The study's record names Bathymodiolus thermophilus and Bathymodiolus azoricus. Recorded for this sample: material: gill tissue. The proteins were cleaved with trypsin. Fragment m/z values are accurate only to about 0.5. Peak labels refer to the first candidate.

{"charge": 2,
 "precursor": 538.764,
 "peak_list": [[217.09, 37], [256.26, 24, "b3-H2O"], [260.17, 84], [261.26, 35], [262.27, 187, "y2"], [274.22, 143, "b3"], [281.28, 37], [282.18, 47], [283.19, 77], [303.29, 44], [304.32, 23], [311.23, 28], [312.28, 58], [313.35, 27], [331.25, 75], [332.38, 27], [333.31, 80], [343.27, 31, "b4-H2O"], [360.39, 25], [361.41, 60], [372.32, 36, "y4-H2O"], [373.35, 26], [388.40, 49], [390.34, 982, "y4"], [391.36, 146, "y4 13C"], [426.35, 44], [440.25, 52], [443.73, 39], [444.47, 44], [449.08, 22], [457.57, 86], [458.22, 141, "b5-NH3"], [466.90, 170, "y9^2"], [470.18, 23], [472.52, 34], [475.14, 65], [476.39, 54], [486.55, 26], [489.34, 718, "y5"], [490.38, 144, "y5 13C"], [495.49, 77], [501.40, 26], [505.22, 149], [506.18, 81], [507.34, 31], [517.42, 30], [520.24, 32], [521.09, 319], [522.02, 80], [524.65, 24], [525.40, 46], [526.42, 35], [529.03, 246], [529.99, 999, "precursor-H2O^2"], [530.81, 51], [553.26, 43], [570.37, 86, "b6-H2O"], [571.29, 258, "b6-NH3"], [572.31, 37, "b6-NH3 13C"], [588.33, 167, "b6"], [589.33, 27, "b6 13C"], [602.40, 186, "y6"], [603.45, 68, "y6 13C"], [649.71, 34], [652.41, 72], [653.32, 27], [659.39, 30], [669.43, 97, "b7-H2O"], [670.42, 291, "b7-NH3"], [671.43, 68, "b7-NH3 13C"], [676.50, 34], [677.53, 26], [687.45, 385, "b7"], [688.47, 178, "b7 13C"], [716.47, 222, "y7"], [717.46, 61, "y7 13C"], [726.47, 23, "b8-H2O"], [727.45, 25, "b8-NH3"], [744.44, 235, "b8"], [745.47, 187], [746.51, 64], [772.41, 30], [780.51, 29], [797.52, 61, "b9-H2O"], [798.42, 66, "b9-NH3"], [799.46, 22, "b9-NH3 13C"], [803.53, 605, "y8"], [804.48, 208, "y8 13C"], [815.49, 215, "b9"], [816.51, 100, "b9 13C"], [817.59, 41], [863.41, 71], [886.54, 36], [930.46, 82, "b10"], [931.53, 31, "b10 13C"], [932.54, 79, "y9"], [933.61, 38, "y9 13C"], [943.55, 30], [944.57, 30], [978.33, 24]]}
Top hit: SGESNLVGADK
Probability correct: 0.99
Lower-ranked matches: none
PTMs: none
Molecular formula: C43H73N13O19
Intensity explained: 69%
Bond coverage: 9 of 10
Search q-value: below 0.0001
Neutral mass: 1075.513 Da